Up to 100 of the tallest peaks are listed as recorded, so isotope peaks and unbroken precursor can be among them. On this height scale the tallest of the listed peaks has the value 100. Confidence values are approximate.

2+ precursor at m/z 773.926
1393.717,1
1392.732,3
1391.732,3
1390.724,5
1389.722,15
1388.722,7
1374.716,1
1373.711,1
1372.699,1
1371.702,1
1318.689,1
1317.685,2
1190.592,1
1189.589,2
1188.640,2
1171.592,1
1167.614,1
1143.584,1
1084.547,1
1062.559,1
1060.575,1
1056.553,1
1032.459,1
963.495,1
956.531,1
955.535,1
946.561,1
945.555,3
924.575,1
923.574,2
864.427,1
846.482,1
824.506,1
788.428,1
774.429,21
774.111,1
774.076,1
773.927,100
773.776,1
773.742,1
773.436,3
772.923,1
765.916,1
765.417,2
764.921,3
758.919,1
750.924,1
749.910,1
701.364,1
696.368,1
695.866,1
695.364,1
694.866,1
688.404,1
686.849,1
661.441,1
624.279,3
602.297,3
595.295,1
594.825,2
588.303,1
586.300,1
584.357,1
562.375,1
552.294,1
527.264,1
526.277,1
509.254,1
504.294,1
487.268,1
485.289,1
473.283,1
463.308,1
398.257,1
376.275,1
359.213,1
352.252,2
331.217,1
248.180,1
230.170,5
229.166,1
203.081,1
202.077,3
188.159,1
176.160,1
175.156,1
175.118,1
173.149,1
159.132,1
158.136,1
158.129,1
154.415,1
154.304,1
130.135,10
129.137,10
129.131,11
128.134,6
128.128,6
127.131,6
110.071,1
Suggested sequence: unknown

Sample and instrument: The sample was obtained from Chryseobacterium sp. P567. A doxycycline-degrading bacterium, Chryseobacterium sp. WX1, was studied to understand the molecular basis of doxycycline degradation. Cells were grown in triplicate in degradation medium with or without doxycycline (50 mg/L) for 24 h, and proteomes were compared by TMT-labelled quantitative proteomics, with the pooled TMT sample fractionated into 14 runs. The sample: strain: WX1; material: cells; time: 24 h; medium: doxycycline degradation medium. Cleavage enzyme: trypsin. Spectra from Orbitrap Exploris 480, fragmentation method HCD.